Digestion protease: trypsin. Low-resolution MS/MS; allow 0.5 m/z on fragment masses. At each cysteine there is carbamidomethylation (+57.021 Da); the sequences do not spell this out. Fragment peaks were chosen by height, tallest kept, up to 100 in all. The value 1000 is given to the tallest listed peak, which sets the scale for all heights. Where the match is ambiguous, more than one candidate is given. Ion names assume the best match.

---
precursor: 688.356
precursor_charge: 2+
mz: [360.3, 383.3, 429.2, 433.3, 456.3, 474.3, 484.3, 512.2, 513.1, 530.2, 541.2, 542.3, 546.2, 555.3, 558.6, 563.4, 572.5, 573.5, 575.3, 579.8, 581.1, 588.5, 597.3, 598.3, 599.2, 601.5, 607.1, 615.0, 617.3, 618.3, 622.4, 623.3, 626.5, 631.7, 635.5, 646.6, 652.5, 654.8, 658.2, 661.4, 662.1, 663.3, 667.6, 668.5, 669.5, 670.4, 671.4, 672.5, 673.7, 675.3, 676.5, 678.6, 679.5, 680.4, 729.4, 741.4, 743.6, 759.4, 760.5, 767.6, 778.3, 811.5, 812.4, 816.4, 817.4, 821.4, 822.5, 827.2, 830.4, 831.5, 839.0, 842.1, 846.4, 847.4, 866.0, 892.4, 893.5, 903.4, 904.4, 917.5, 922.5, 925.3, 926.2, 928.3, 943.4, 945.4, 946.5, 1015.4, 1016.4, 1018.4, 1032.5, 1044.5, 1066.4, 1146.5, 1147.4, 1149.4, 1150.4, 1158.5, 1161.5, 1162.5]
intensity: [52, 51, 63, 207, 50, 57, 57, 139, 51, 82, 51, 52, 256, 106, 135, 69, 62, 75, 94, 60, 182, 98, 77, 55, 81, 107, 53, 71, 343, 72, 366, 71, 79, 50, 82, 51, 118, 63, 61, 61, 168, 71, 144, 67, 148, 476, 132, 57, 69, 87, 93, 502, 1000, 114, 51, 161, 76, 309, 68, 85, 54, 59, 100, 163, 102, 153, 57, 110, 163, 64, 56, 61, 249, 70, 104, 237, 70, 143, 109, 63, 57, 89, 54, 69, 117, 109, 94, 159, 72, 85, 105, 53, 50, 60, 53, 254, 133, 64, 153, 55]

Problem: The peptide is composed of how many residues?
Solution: The peptide is 14 residues long.

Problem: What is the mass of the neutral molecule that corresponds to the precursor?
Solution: Neutral mass: 1374.697 Da; formula: (m/z − 1.00728) × 2.

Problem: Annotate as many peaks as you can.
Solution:
| m/z | ion |
|---|---|
| 433.3 | y4 |
| 546.2 | y5 |
| 759.4 | y8 |
| 846.4 | y9 |
| 917.5 | y10 |
| 1032.5 | y11 |
| 1161.5 | y12 |
| 530.2 | b5 |
| 830.4 | b9 |
| 943.4 | b10 |
| 1158.5 | b12 |
| 512.2 | b5-18 |
| 812.4 | b9-18 |
| 599.2 | b6-18 or y6-18 |
| 617.3 | y6 or b6 |
| 741.4 | b8-18 or y8-18 |
| 679.5 | precursor-18^2+ |
| 513.1 | b5-18 M+1 |
| 760.5 | y8 M+1 |
| 831.5 | b9 M+1 |
| 847.4 | y9 M+1 |
| 1162.5 | y12 M+1 |

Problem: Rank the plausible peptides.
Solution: TLEDASAAAINTAK
Reliability: very strong
Other possibilities: n/a

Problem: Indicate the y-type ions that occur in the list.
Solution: y4, y5, y8, y9, y10, y11 and y12.